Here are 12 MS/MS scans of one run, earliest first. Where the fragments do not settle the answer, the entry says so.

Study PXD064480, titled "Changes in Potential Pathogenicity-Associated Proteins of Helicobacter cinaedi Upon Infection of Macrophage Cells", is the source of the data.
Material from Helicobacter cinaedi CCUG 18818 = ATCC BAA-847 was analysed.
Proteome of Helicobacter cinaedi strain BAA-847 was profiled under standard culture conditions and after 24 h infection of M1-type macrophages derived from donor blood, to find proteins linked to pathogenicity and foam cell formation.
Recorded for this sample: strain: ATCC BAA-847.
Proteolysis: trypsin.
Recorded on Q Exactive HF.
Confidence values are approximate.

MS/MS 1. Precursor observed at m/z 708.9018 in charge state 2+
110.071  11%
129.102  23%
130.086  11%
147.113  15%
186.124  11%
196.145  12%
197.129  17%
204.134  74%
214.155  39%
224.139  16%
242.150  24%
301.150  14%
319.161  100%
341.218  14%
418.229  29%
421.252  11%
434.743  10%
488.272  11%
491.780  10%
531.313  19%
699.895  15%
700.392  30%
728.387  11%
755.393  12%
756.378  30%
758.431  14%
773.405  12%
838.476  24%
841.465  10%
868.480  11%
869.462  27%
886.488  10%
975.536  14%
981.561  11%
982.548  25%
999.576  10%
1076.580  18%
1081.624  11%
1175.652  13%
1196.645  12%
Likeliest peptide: QLVTHGHILVN[+0.9840]GK (confident)
Share of listed intensity explained: 92% | Source protein: Small ribosomal subunit protein uS4 (rpsD, A0AAI8QGD9) | Protein positions: 118-130
Ion assignments:
110.071  11% = immonium H
129.102  23% = y1-H2O
130.086  11% = y1-NH3
147.113  15% = y1
186.124  11% = y2-H2O
196.145  12% = unassigned
197.129  17% = unassigned
204.134  74% = y2
214.155  39% = a2
224.139  16% = b2-H2O
242.150  24% = b2
301.150  14% = y3-H2O
319.161  100% = y3
341.218  14% = b3
418.229  29% = y4
421.252  11% = int(GHIL)
434.743  10% = b8-H2O++
488.272  11% = y9++
491.780  10% = b9-NH3++
531.313  19% = y5
699.895  15% = prec-H2O++
700.392  30% = prec-NH3++
728.387  11% = unassigned
755.393  12% = b7-H2O
756.378  30% = b7-NH3
758.431  14% = unassigned
773.405  12% = b7
838.476  24% = y8
841.465  10% = unassigned
868.480  11% = b8-H2O
869.462  27% = b8-NH3
886.488  10% = b8
975.536  14% = y9
981.561  11% = b9-H2O
982.548  25% = b9-NH3
999.576  10% = b9
1076.580  18% = y10
1081.624  11% = b10-NH3
1175.652  13% = y11
1196.645  12% = b11-NH3

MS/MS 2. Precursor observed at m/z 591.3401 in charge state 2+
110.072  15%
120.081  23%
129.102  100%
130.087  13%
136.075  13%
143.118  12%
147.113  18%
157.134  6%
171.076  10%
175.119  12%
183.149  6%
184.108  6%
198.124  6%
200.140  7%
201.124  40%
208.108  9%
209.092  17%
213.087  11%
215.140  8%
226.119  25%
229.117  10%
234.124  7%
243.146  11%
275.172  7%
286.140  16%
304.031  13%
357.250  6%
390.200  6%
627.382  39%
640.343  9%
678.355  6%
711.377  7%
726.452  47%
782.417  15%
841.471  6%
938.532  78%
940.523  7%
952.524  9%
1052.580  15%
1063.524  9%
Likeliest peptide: KNPDVPELLR as its M+1 isotope (confident)
Share of listed intensity explained: 34% | Source protein: Argininosuccinate lyase (argH, A0ABN0BCI1) | Protein positions: 284-293
Ion assignments:
110.072  15% = unassigned
120.081  23% = unassigned
129.102  100% = unassigned
130.087  13% = unassigned
136.075  13% = unassigned
143.118  12% = unassigned
147.113  18% = unassigned
157.134  6% = unassigned
171.076  10% = unassigned
175.119  12% = y1
183.149  6% = unassigned
184.108  6% = unassigned
198.124  6% = unassigned
200.140  7% = unassigned
201.124  40% = unassigned
208.108  9% = unassigned
209.092  17% = unassigned
213.087  11% = unassigned
215.140  8% = unassigned
226.119  25% = b2-NH3
229.117  10% = unassigned
234.124  7% = unassigned
243.146  11% = b2
275.172  7% = unassigned
286.140  16% = unassigned
304.031  13% = unassigned
357.250  6% = unassigned
390.200  6% = unassigned
627.382  39% = y5
640.343  9% = unassigned
678.355  6% = unassigned
711.377  7% = unassigned
726.452  47% = y6
782.417  15% = unassigned
841.471  6% = y7
938.532  78% = y8
940.523  7% = unassigned
952.524  9% = unassigned
1052.580  15% = y9
1063.524  9% = unassigned

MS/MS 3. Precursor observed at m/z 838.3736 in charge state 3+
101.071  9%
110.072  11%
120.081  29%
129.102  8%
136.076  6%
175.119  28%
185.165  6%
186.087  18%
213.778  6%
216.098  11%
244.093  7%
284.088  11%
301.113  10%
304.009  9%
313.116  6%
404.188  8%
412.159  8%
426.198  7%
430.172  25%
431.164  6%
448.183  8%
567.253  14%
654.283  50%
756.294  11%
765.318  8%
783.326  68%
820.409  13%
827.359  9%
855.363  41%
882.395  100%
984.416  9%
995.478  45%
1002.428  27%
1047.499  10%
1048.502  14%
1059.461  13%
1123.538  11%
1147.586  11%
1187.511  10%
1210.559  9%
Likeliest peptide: EYHPDNVFGQDSQIVESYNDR as its M+1 isotope (confident)
Share of listed intensity explained: 84% | Source protein: DnaJ domain protein (HCBAA847_2181, A0AAI8MPQ1) | Protein positions: 264-284
Ion assignments:
101.071  9% = immonium Q
110.072  11% = immonium H
120.081  29% = immonium F
129.102  8% = unassigned
136.076  6% = immonium Y
175.119  28% = y1
185.165  6% = unassigned
186.087  18% = int(GQ)
213.778  6% = unassigned
216.098  11% = int(SQ)
244.093  7% = int(QD)
284.088  11% = unassigned
301.113  10% = int(GQD)
304.009  9% = unassigned
313.116  6% = unassigned
404.188  8% = y3
412.159  8% = b3-H2O
426.198  7% = int(PDNV)
430.172  25% = b3
431.164  6% = unassigned
448.183  8% = int(FGQD)
567.253  14% = y4
654.283  50% = y5
756.294  11% = b6
765.318  8% = y6-H2O
783.326  68% = y6
820.409  13% = unassigned
827.359  9% = unassigned
855.363  41% = b7
882.395  100% = y7
984.416  9% = b8-H2O
995.478  45% = y8
1002.428  27% = b8
1047.499  10% = unassigned
1048.502  14% = unassigned
1059.461  13% = b9
1123.538  11% = y9
1147.586  11% = unassigned
1187.511  10% = b10
1210.559  9% = y10

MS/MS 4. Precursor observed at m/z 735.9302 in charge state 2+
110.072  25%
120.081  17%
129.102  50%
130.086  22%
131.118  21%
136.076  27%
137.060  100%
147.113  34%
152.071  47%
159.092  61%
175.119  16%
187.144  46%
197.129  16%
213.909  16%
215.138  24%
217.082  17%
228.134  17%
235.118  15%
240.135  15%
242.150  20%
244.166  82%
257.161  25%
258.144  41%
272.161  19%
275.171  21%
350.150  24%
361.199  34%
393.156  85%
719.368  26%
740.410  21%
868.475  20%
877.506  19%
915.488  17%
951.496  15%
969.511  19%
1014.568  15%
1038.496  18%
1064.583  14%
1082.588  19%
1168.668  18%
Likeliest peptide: TLGALHFQTLIQK as its M+1 isotope (confident)
Share of listed intensity explained: 50% | Source protein: DNA polymerase III subunit gamma/tau (dnaX, A0AAI8MKR0) | Protein positions: 411-423
Ion assignments:
110.072  25% = immonium H
120.081  17% = immonium F
129.102  50% = y1-H2O
130.086  22% = y1-NH3
131.118  21% = unassigned
136.076  27% = unassigned
137.060  100% = unassigned
147.113  34% = y1
152.071  47% = unassigned
159.092  61% = unassigned
175.119  16% = unassigned
187.144  46% = a2
197.129  16% = b2-H2O
213.909  16% = unassigned
215.138  24% = b2
217.082  17% = unassigned
228.134  17% = unassigned
235.118  15% = unassigned
240.135  15% = unassigned
242.150  20% = int(IQ)
244.166  82% = a3
257.161  25% = y2-H2O
258.144  41% = y2-NH3
272.161  19% = b3
275.171  21% = y2
350.150  24% = unassigned
361.199  34% = unassigned
393.156  85% = unassigned
719.368  26% = unassigned
740.410  21% = b7
868.475  20% = b8
877.506  19% = y7
915.488  17% = unassigned
951.496  15% = b9-H2O
969.511  19% = b9
1014.568  15% = y8
1038.496  18% = unassigned
1064.583  14% = b10-H2O
1082.588  19% = b10
1168.668  18% = unassigned

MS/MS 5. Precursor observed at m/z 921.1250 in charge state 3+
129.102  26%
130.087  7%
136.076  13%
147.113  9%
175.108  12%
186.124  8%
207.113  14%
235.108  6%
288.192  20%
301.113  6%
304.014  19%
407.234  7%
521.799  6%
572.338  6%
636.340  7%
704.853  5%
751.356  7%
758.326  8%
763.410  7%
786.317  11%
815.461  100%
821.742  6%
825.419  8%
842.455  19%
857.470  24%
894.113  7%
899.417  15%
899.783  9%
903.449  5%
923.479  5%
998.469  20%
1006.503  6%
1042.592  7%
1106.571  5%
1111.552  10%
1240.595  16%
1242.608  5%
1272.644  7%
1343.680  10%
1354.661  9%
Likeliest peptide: AYNEGNHIVIEIADDGKGLDTQM[+15.9949]LK as its M+1 isotope (fairly confident)
Share of listed intensity explained: 43% | Source protein: histidine kinase (cheA, A0AAI8QHY6) | Protein positions: 399-423
Ion assignments:
129.102  26% = y1-H2O
130.087  7% = y1-NH3
136.076  13% = immonium Y
147.113  9% = y1
175.108  12% = unassigned
186.124  8% = unassigned
207.113  14% = a2
235.108  6% = b2
288.192  20% = unassigned
301.113  6% = int(NEG)
304.014  19% = unassigned
407.234  7% = y3
521.799  6% = unassigned
572.338  6% = y5-CH4SO
636.340  7% = y5
704.853  5% = unassigned
751.356  7% = unassigned
758.326  8% = a7
763.410  7% = unassigned
786.317  11% = b7
815.461  100% = unassigned
821.742  6% = unassigned
825.419  8% = unassigned
842.455  19% = unassigned
857.470  24% = y8-CH4SO
894.113  7% = unassigned
899.417  15% = unassigned
899.783  9% = unassigned
903.449  5% = unassigned
923.479  5% = unassigned
998.469  20% = b9
1006.503  6% = unassigned
1042.592  7% = y10-CH4SO
1106.571  5% = unassigned
1111.552  10% = b10
1240.595  16% = b11
1242.608  5% = unassigned
1272.644  7% = y12-CH4SO
1343.680  10% = y13-CH4SO
1354.661  9% = unassigned

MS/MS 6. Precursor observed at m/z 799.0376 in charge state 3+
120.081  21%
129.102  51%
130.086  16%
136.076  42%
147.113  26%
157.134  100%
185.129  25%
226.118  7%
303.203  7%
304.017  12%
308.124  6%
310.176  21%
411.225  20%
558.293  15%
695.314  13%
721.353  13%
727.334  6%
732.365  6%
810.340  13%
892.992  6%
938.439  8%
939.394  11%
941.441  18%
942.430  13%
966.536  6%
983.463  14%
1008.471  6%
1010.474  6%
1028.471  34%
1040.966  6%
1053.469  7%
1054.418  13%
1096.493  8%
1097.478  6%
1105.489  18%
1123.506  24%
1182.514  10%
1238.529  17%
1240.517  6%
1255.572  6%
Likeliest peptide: AIEDFRFEDDKSGYYFTYK as its M+1 isotope (confident)
Share of listed intensity explained: 77%
Ion assignments:
120.081  21% = immonium F
129.102  51% = y1-H2O
130.086  16% = y1-NH3
136.076  42% = immonium Y
147.113  26% = y1
157.134  100% = a2
185.129  25% = b2
226.118  7% = unassigned
303.203  7% = unassigned
304.017  12% = unassigned
308.124  6% = int(SGY)
310.176  21% = y2
411.225  20% = y3
558.293  15% = y4
695.314  13% = unassigned
721.353  13% = y5
727.334  6% = b12++
732.365  6% = b6
810.340  13% = unassigned
892.992  6% = unassigned
938.439  8% = unassigned
939.394  11% = unassigned
941.441  18% = y7
942.430  13% = unassigned
966.536  6% = unassigned
983.463  14% = y15++
1008.471  6% = b8
1010.474  6% = unassigned
1028.471  34% = y8
1040.966  6% = y16++
1053.469  7% = unassigned
1054.418  13% = unassigned
1096.493  8% = y17-H2O++
1097.478  6% = unassigned
1105.489  18% = y17++
1123.506  24% = b9
1182.514  10% = unassigned
1238.529  17% = b10
1240.517  6% = unassigned
1255.572  6% = unassigned

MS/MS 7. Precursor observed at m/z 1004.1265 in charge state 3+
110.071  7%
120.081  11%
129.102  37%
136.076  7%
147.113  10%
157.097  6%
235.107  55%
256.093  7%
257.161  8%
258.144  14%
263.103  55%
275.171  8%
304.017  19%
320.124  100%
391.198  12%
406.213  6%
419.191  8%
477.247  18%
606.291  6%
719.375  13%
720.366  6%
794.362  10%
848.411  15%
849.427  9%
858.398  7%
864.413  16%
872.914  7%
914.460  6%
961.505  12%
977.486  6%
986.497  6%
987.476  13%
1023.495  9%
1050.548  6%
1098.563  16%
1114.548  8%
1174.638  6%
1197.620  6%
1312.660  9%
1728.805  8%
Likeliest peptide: DFGVGTDTGNAM[+15.9949]VSDNVDVHIELEAMQK as its M+2 isotope (fairly confident)
Share of listed intensity explained: 78% | Source protein: YceI-like domain protein (HCBAA847_0086, A0AAI8QF86) | Protein positions: 156-183
Ion assignments:
110.071  7% = immonium H
120.081  11% = immonium F
129.102  37% = y1-H2O
136.076  7% = unassigned
147.113  10% = y1
157.097  6% = int(GV)
235.107  55% = a2
256.093  7% = unassigned
257.161  8% = y2-H2O
258.144  14% = y2-NH3
263.103  55% = b2
275.171  8% = y2
304.017  19% = unassigned
320.124  100% = b3
391.198  12% = a4
406.213  6% = y3
419.191  8% = b4
477.247  18% = y4
606.291  6% = y5
719.375  13% = y6
720.366  6% = unassigned
794.362  10% = unassigned
848.411  15% = y7
849.427  9% = unassigned
858.398  7% = unassigned
864.413  16% = y15++
872.914  7% = unassigned
914.460  6% = unassigned
961.505  12% = y8
977.486  6% = unassigned
986.497  6% = unassigned
987.476  13% = y17++
1023.495  9% = unassigned
1050.548  6% = unassigned
1098.563  16% = y9
1114.548  8% = unassigned
1174.638  6% = unassigned
1197.620  6% = y10
1312.660  9% = y11
1728.805  8% = unassigned

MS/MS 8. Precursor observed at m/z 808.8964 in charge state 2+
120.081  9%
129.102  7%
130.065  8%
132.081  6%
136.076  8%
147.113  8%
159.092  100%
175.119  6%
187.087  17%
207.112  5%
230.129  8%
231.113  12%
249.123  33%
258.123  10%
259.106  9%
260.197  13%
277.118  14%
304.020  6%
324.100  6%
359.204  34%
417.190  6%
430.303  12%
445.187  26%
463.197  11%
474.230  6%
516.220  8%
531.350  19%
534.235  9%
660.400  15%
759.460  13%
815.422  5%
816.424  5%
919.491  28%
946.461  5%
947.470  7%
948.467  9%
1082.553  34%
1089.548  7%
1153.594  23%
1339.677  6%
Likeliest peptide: EFWAYC[+57.0215]VETGILK as its M+1 isotope (confident)
Share of listed intensity explained: 75% | Source protein: Probable malate:quinone oxidoreductase (mqo, A0AAI8QH39) | Protein positions: 90-102
Ion assignments:
120.081  9% = immonium F
129.102  7% = y1-H2O
130.065  8% = unassigned
132.081  6% = unassigned
136.076  8% = immonium Y
147.113  8% = y1
159.092  100% = immonium W
175.119  6% = unassigned
187.087  17% = unassigned
207.112  5% = unassigned
230.129  8% = int(WA-CO)
231.113  12% = unassigned
249.123  33% = a2
258.123  10% = int(WA)
259.106  9% = b2-H2O
260.197  13% = y2
277.118  14% = b2
304.020  6% = unassigned
324.100  6% = int(YC[+57.0215])
359.204  34% = unassigned
417.190  6% = unassigned
430.303  12% = y4
445.187  26% = b3-H2O
463.197  11% = b3
474.230  6% = unassigned
516.220  8% = b4-H2O
531.350  19% = y5
534.235  9% = b4
660.400  15% = y6
759.460  13% = y7
815.422  5% = unassigned
816.424  5% = unassigned
919.491  28% = y8
946.461  5% = unassigned
947.470  7% = unassigned
948.467  9% = unassigned
1082.553  34% = y9
1089.548  7% = unassigned
1153.594  23% = y10
1339.677  6% = y11

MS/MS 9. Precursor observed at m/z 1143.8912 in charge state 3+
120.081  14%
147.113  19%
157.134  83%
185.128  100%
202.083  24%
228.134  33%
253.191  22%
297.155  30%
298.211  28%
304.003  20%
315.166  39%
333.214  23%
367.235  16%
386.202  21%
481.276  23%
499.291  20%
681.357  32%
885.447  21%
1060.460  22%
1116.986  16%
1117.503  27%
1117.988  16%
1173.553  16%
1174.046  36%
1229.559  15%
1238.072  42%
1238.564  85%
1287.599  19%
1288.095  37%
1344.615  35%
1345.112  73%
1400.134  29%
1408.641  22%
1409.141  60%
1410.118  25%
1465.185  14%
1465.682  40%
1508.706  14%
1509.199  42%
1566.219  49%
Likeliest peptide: ALINSLQNVELIELEREEEC[+57.0215]C[+57.0215]GFGGSFSVK as its M+2 isotope (tentative); or ALINSLQN[+0.9840]VELIELEREEEC[+57.0215]C[+57.0215]GFGGSFSVK as its M+1 isotope (tentative); or ALINSLQ[+0.9840]NVELIELEREEEC[+57.0215]C[+57.0215]GFGGSFSVK as its M+1 isotope (doubtful)
The extra dalton could be deamidation or an isotope peak.
Source protein: Cysteine-rich domain protein (HCBAA847_0306, A0AAI8QFF7) | Protein positions: 151-180
Ion assignments, assuming the first:
120.081  14% = immonium F
147.113  19% = y1
157.134  83% = a2
185.128  100% = b2
202.083  24% = int(NS)
228.134  33% = int(IN)
253.191  22% = unassigned
297.155  30% = int(INS-H2O)
298.211  28% = b3
304.003  20% = unassigned
315.166  39% = int(INS)
333.214  23% = y3
367.235  16% = unassigned
386.202  21% = unassigned
481.276  23% = b5-H2O
499.291  20% = b5
681.357  32% = y7
885.447  21% = y9
1060.460  22% = y18++
1116.986  16% = y19++
1117.503  27% = unassigned
1117.988  16% = unassigned
1173.553  16% = y20++
1174.046  36% = y20++ iso1
1229.559  15% = y21-NH3++
1238.072  42% = y21++
1238.564  85% = y21++ iso1
1287.599  19% = y22++
1288.095  37% = y22++ iso1
1344.615  35% = y23++
1345.112  73% = y23++ iso1
1400.134  29% = y24-NH3++
1408.641  22% = y24++
1409.141  60% = y24++ iso1
1410.118  25% = unassigned
1465.185  14% = y25++
1465.682  40% = b26-H2O++
1508.706  14% = y26++
1509.199  42% = y26++ iso1
1566.219  49% = unassigned

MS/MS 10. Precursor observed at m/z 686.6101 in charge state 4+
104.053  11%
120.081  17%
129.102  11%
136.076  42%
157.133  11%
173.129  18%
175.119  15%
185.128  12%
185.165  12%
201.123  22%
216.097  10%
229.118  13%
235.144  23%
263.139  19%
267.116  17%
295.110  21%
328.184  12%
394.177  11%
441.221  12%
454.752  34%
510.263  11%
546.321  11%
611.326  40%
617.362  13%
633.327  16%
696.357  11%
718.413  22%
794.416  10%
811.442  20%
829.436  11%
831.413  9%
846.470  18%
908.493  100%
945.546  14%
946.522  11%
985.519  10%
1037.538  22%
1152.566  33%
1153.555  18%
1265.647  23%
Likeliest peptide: IASQIGSGLTGVMYVLDEPSIGLHER as its M+1 isotope (fairly confident)
Share of listed intensity explained: 75% | Source protein: UvrABC system protein A (uvrA, A0AAI8MLP9) | Protein positions: 489-514
Ion assignments:
104.053  11% = immonium M
120.081  17% = unassigned
129.102  11% = unassigned
136.076  42% = immonium Y
157.133  11% = a2
173.129  18% = int(SI-CO)
175.119  15% = y1
185.128  12% = b2
185.165  12% = unassigned
201.123  22% = int(SI)
216.097  10% = int(SQ)
229.118  13% = int(LD)
235.144  23% = int(YV-CO)
263.139  19% = int(YV)
267.116  17% = int(MY-CO)
295.110  21% = int(MY)
328.184  12% = int(VLD)
394.177  11% = int(VMY)
441.221  12% = y3
454.752  34% = y8++
510.263  11% = y9-H2O++
546.321  11% = unassigned
611.326  40% = y5
617.362  13% = unassigned
633.327  16% = y11++
696.357  11% = unassigned
718.413  22% = unassigned
794.416  10% = y7-NH3
811.442  20% = y7
829.436  11% = unassigned
831.413  9% = unassigned
846.470  18% = unassigned
908.493  100% = y8
945.546  14% = unassigned
946.522  11% = unassigned
985.519  10% = unassigned
1037.538  22% = y9
1152.566  33% = y10
1153.555  18% = unassigned
1265.647  23% = y11

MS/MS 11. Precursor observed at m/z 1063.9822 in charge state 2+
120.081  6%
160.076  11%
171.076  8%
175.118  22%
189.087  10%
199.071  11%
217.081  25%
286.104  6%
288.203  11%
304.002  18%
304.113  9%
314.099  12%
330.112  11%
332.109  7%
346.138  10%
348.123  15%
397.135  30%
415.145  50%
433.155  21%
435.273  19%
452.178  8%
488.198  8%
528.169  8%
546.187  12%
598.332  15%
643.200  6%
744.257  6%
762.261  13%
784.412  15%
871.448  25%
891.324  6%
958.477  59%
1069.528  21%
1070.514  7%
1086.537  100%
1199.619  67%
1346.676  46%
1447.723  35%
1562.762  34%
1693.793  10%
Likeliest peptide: ESDTMDTFIQSSWYFLR as its M+1 isotope (confident)
Share of listed intensity explained: 81% | Source protein: Leucine--tRNA ligase (leuS, A0AAI8MN13) | Protein positions: 501-517
Ion assignments:
120.081  6% = immonium F
160.076  11% = unassigned
171.076  8% = unassigned
175.118  22% = y1
189.087  10% = a2
199.071  11% = b2-H2O
217.081  25% = b2
286.104  6% = unassigned
288.203  11% = y2
304.002  18% = unassigned
304.113  9% = a3
314.099  12% = b3-H2O
330.112  11% = int(DTM-H2O)
332.109  7% = b3
346.138  10% = unassigned
348.123  15% = int(DTM)
397.135  30% = unassigned
415.145  50% = b4-H2O
433.155  21% = b4
435.273  19% = y3
452.178  8% = unassigned
488.198  8% = unassigned
528.169  8% = unassigned
546.187  12% = b5-H2O
598.332  15% = y4
643.200  6% = unassigned
744.257  6% = unassigned
762.261  13% = b7-H2O
784.412  15% = y5
871.448  25% = y6
891.324  6% = unassigned
958.477  59% = y7
1069.528  21% = unassigned
1070.514  7% = unassigned
1086.537  100% = y8
1199.619  67% = y9
1346.676  46% = y10
1447.723  35% = y11
1562.762  34% = y12
1693.793  10% = y13

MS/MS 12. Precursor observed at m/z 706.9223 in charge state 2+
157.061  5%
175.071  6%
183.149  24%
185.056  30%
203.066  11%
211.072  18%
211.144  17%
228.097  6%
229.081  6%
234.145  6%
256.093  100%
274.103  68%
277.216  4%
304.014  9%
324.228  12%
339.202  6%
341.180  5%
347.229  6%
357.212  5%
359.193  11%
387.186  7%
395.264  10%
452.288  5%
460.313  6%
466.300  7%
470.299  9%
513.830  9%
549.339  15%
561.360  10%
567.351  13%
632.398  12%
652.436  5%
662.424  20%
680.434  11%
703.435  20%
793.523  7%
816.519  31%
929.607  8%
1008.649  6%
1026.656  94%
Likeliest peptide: N[+0.9840]SALPILAATLLSK (confident)
Share of listed intensity explained: 80% | Source protein: UDP-N-acetylglucosamine 1-carboxyvinyltransferase (murA, A0AAI8MMJ4) | Protein positions: 23-36
Ion assignments:
157.061  5% = unassigned
175.071  6% = a2
183.149  24% = int(LP-CO)
185.056  30% = b2-H2O
203.066  11% = b2
211.072  18% = unassigned
211.144  17% = int(LP)
228.097  6% = unassigned
229.081  6% = unassigned
234.145  6% = y2
256.093  100% = b3-H2O
274.103  68% = b3
277.216  4% = unassigned
304.014  9% = unassigned
324.228  12% = int(LPI)
339.202  6% = unassigned
341.180  5% = unassigned
347.229  6% = y3
357.212  5% = int(LAAT)
359.193  11% = a4
387.186  7% = b4
395.264  10% = int(ALPI)
452.288  5% = unassigned
460.313  6% = y4
466.300  7% = int(PILAA)
470.299  9% = unassigned
513.830  9% = y10++
549.339  15% = unassigned
561.360  10% = y5
567.351  13% = int(PILAAT)
632.398  12% = y6
652.436  5% = unassigned
662.424  20% = unassigned
680.434  11% = unassigned
703.435  20% = y7
793.523  7% = unassigned
816.519  31% = y8
929.607  8% = y9
1008.649  6% = y10-H2O
1026.656  94% = y10